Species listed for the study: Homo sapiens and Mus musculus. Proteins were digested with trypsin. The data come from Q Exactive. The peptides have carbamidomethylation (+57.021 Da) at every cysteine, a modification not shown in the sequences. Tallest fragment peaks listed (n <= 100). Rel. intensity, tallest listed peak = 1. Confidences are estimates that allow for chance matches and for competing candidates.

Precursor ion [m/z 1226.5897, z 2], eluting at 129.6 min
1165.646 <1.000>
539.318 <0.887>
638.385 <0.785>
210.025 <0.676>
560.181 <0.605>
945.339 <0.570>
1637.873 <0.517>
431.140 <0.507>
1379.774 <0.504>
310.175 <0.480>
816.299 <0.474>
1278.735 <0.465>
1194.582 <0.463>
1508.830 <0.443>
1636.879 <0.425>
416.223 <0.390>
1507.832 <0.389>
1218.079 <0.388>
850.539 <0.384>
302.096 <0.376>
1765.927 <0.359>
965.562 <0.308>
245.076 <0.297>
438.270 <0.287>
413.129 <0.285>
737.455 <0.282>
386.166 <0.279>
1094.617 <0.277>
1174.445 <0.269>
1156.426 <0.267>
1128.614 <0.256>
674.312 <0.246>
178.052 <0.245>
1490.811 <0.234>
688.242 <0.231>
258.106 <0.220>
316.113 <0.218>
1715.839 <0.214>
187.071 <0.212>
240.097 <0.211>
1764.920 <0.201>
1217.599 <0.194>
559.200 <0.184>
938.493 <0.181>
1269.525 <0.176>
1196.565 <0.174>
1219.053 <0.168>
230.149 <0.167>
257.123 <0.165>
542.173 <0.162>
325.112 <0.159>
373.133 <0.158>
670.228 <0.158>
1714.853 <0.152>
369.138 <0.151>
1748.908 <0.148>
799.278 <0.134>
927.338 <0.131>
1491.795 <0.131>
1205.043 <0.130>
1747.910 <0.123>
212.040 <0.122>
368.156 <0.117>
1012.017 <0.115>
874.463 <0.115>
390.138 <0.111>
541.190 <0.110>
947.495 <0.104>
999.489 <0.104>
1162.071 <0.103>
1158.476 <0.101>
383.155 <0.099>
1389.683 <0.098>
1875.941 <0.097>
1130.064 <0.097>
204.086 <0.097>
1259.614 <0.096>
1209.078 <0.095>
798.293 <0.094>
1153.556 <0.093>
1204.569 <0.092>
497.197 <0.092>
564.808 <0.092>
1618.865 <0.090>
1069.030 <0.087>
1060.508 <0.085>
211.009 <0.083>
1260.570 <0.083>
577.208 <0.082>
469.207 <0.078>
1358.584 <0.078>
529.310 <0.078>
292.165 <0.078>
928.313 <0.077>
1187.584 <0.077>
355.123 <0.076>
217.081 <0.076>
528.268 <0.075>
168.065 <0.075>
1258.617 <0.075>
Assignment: [Acetyl]-SGEDEQQEQTIAEDLVVTKYK [confident, 99%]
Molecular formula: C104H166N26O42; Theoretical neutral mass: 2451.1653 Da; Intensity explained: 71%; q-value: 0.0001; Precursor neutral mass: 2451.165 Da
Ions assigned:
  187.071 b2
  217.081 internal ED-CO
  230.149 internal TK
  240.097 internal EQ-H2O
  245.076 internal ED
  257.123 internal QQ
  258.106 internal EQ
  292.165 y2-H2O
  302.096 internal GED
  310.175 y2
  316.113 b3
  355.123 internal DEQ-H2O
  368.156 internal EQQ-H2O
  373.133 internal DEQ
  386.166 internal EQQ
  413.129 b4-H2O
  431.140 b4
  438.270 y3
  539.318 y4
  542.173 b5-H2O
  560.181 b5
  638.385 y5
  670.228 b6-H2O
  688.242 b6
  737.455 y6
  798.293 b7-H2O
  799.278 b7-NH3
  816.299 b7
  850.539 y7
  874.463 y15-NH3(2+)
  927.338 b8-H2O
  928.313 b8-NH3
  938.493 y16-NH3(2+)
  945.339 b8
  965.562 y8
  1069.030 y18(2+)
  1094.617 y9
  1156.426 b10-H2O
  1162.071 y20(2+)
  1165.646 y10
  1174.445 b10
  1218.079 parent-NH3(2+)
  1269.525 b11-H2O
  1278.735 y11
  1379.774 y12
  1490.811 y13-NH3
  1507.832 y13
  1508.830 y13 M+1
  1618.865 y14-H2O
  1636.879 y14
  1637.873 y14 M+1
  1747.910 y15-NH3
  1748.908 y15-NH3 M+1
  1764.920 y15
  1765.927 y15 M+1